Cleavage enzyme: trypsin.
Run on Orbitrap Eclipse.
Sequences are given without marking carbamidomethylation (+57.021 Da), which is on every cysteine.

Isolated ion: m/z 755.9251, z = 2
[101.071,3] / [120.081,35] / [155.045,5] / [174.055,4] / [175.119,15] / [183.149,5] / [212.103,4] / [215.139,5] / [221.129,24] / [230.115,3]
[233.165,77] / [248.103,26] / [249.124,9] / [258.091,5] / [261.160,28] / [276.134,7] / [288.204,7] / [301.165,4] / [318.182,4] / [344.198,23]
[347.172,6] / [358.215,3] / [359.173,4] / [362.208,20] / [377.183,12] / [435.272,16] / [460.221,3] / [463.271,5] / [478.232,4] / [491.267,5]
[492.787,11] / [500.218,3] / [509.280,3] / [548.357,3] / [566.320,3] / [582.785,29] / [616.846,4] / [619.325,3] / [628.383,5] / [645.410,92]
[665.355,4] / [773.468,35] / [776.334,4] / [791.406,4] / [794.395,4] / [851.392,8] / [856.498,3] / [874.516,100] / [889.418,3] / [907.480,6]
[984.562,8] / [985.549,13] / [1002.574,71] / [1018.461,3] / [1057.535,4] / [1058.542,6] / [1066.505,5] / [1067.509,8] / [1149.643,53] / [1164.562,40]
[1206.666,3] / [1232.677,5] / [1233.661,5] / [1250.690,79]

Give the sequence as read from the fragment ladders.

The precursor at m/z 755.9251 with charge 2+ has a neutral mass of 1509.836 Da.

y series read C-terminus first; origin at water plus a proton (19.018):
y1 175.119: +156.101 = R
y2 288.204: +113.085 = L/I
y3 435.272: +147.068 = F
y4 548.357: +113.085 = L/I
y5 645.410: +97.053 = P
y6 773.468: +128.058 = Q
y7 874.516: +101.048 = T
y8 1002.574: +128.058 = Q
y9 1149.643: +147.069 = F
y10 1250.690: +101.047 = T
The gap from the last y ion to the whole peptide (MH+) is 260.15, which corresponds to a gap, perhaps F + L/I

b ions in order from the N-terminus, measured from a proton (1.007):
b2 261.160: +260.153 = a gap, perhaps F + L/I
b3 362.208: +101.048 = T
b4 509.280: +147.072 = F

From these steps alone: (260.153 Da)TFQTQPLFLR. Leu and Ile weigh the same, so both are written L.

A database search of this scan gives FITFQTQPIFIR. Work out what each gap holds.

- FI: calculated 260.152, observed 260.153
Peptide mass: 1509.834 Da (calculated).

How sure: almost certain
Peaks accounted for:
101.071,immonium Q
120.081,immonium F
175.119,y1
212.103,internal QT-H2O
215.139,internal IT
221.129,internal TF-CO
230.115,internal QT
233.165,a2
249.124,internal TF
261.160,b2
276.134,internal FQ
288.204,y2
344.198,b3-H2O
358.215,internal PIF
359.173,internal TFQ-H2O
362.208,b3
377.183,internal TFQ
435.272,y3
478.232,internal TFQT
491.267,b4-H2O
492.787,y8-H2O(2+)
509.280,b4
548.357,y4
566.320,y9-H2O(2+)
616.846,y10-H2O(2+)
619.325,b5-H2O
628.383,y5-NH3
645.410,y5
773.468,y6
856.498,y7-H2O
874.516,y7
984.562,y8-H2O
985.549,y8-NH3
1002.574,y8
1149.643,y9
1232.677,y10-H2O
1233.661,y10-NH3
1250.690,y10